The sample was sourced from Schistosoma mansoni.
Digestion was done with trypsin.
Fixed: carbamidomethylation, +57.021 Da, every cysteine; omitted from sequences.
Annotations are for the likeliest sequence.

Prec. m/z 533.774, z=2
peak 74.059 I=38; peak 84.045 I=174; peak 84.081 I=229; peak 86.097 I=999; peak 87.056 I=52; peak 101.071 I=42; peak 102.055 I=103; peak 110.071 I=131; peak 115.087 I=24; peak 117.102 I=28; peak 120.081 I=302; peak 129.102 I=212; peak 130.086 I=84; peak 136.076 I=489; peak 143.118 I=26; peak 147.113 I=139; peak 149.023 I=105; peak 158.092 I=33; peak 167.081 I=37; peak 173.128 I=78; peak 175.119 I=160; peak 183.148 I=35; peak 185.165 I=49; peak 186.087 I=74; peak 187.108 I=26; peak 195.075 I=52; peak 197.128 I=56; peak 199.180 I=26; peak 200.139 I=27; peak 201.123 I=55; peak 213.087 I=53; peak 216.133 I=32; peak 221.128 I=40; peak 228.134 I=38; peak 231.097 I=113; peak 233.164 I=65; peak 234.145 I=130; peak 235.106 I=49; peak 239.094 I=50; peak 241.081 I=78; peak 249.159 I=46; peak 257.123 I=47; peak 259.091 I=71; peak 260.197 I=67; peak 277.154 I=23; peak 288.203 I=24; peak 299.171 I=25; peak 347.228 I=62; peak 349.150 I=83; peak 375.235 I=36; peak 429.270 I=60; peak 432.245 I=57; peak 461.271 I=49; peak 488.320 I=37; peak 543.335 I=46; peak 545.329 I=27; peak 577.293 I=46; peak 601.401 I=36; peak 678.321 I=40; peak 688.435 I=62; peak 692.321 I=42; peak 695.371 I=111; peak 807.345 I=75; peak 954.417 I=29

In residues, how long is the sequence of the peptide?
It has 9 residues.

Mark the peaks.
84.045 imm(E-H2O), 84.081 imm(K-NH3), 86.097 imm(L/I), 87.056 imm(N), 102.055 a1+, 129.102 y1-H2O+, 130.086 y1-NH3+, 136.076 imm(Y), 147.113 y1+, 158.092 internal AN-CO, 173.128 internal LS-CO, 186.087 internal AN, 200.139 internal NL-CO, 201.123 internal LS, 216.133 y2-H2O+, 228.134 internal NL, 231.097 a2+, 234.145 y2+, 235.106 internal YA, 241.081 b2-H2O+, 249.159 internal LY-CO, 259.091 b2+, 277.154 internal LY, 299.171 internal ANL, 347.228 y3+, 349.150 internal YAN, 461.271 y4+, 695.371 y6+

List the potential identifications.
* EELYANLSK - confident